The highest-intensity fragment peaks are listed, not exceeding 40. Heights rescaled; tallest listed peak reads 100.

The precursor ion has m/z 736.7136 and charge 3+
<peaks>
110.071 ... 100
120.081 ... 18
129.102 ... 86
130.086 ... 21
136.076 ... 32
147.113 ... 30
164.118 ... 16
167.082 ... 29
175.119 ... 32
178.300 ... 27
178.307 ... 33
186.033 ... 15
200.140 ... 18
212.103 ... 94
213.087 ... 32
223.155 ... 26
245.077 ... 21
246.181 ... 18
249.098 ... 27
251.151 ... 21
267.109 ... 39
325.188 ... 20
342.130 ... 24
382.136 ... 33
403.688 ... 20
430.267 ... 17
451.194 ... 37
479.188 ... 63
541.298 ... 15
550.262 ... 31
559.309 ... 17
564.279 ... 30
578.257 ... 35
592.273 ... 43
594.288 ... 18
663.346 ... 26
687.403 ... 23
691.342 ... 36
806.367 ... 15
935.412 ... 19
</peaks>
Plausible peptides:
* VPDEHIVDEVPNIKETM(+15.99)VK (60%)
Ions assigned:
- 110.07: H immonium
- 129.10: y1-H2O
- 691.34: b6
- 578.26: b5
- 550.26: a5
- 147.11: y1
- 663.35: a6
- 687.40: y6-CH4SO
- 130.09: y1-NH3
- 246.18: y2
- 430.27: y4-CH4SO
- 559.31: y5-CH4SO

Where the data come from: The sample analysed here came from Scylla paramamosain. The proteins were cleaved with trypsin. Measured on Orbitrap Fusion Lumos (HCD).